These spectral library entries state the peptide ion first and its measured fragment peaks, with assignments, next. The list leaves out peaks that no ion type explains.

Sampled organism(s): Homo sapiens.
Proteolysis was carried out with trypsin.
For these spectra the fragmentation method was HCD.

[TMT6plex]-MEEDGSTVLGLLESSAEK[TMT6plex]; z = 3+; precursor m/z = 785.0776
	171.113 (12) internal LG
	201.123 (13) internal TV
	215.139 (12) internal LE-CO
	230.170 (62) tag ion
	243.134 (16) internal LE
	284.197 (11) internal LGL
	376.276 (92) y1
	487.309 (9) y2-H2O
	490.253 (15) b2
	505.319 (63) y2
	576.355 (57) y3
	619.296 (14) b3
	663.388 (50) y4
	732.409 (10) y5-H2O
	734.323 (40) b4
	750.420 (96) y5
	791.343 (26) b5
	850.384 (10) a6
	860.365 (25) b6-H2O
	861.453 (16) y6-H2O
	878.375 (31) b6
	879.464 (69) y6
	951.426 (13) a7
	961.414 (100) b7-H2O
	979.425 (92) b7
	992.547 (28) y7
	1050.504 (14) a8
	1060.480 (27) b8-H2O
	1078.492 (78) b8
	1162.651 (12) y9
	1191.575 (25) b9
	1248.597 (81) b10
	1361.685 (13) b11
How sure: very high, 99%

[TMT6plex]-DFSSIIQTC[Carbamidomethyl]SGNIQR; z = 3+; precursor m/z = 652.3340
	112.087 (4) imm. R-NH3
	120.081 (22) imm. F
	133.043 (13) imm. C(cam)
	158.093 (7) y1-NH3
	172.072 (6) internal GN
	175.119 (37) y1
	212.103 (7) internal QT-H2O
	230.114 (5) internal QT
	230.170 (23) tag ion
	242.150 (11) internal IQ
	259.104 (4) internal SGN
	286.151 (11) y2-NH3
	303.178 (10) y2
	345.197 (14) b1
	372.187 (4) internal SGNI
	416.262 (4) y3
	464.271 (4) a2
	492.266 (7) b2
	530.305 (4) y4
	551.303 (5) a3
	561.286 (7) b3-H2O
	579.298 (25) b3
	587.326 (17) y5
	638.335 (18) a4
	648.319 (41) b4-H2O
	657.332 (6) y6-NH3
	666.330 (100) b4
	674.357 (36) y6
	751.419 (24) a5
	761.404 (17) b5-H2O
	779.413 (66) b5
	834.390 (26) y7
	892.503 (11) b6
	935.436 (32) y8
	1045.484 (7) y9-H2O
	1063.491 (14) y9
	1159.563 (4) y10-NH3
How sure: very high, 99%

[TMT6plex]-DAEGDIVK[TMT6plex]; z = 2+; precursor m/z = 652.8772
	230.170 (100) tag ion
	345.198 (9) b1
	376.276 (38) y1
	416.235 (12) b2
	588.431 (12) y3
	717.327 (35) b5
	830.409 (15) b6
	929.479 (9) b7
How sure: high, 95%